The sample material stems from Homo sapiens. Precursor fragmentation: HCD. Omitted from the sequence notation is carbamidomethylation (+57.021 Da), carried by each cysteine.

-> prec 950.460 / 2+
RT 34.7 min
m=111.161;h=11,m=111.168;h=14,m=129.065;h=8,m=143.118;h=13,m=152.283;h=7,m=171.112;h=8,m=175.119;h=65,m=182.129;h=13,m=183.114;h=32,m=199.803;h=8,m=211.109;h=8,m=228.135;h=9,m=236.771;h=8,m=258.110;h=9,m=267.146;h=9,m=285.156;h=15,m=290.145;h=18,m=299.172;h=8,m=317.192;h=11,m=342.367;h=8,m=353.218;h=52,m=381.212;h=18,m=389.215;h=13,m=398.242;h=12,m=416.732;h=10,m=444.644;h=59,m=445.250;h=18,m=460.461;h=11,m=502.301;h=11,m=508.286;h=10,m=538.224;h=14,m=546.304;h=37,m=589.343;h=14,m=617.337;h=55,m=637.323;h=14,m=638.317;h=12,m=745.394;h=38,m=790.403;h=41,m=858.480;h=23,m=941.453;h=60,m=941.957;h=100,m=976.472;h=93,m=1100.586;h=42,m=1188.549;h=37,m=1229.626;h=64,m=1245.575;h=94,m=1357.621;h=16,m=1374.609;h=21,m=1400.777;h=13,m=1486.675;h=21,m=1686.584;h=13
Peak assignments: 143.12 (int. GL-CO), 171.11 (int. GL), 175.12 (y1), 211.11 (b2-NH3), 228.14 (b2), 258.11 (int. QE), 267.15 (b3-H2O), 285.16 (b3), 290.15 (y2), 299.17 (int. GLQ), 381.21 (b4-NH3), 389.22 (y3), 398.24 (b4), 502.30 (y4), 508.29 (b5-H2O), 637.32 (b6-H2O), 638.32 (b6-NH3), 790.40 (y7), 941.45 (parent-H2O++), 941.96 (parent-NH3++), 976.47 (y9), 1188.55 (y11), 1245.58 (y12), 1374.61 (y13)
Call: QVGLQEGPDGENSSLVDR
Est. probability: 99%
Next best: nothing close
Bonds covered: 12 of 17; Source protein: E3 ubiquitin-protein ligase UBR2 (UBR2, Q8IWV8); Residues: 337-354; Protein's organism: Homo sapiens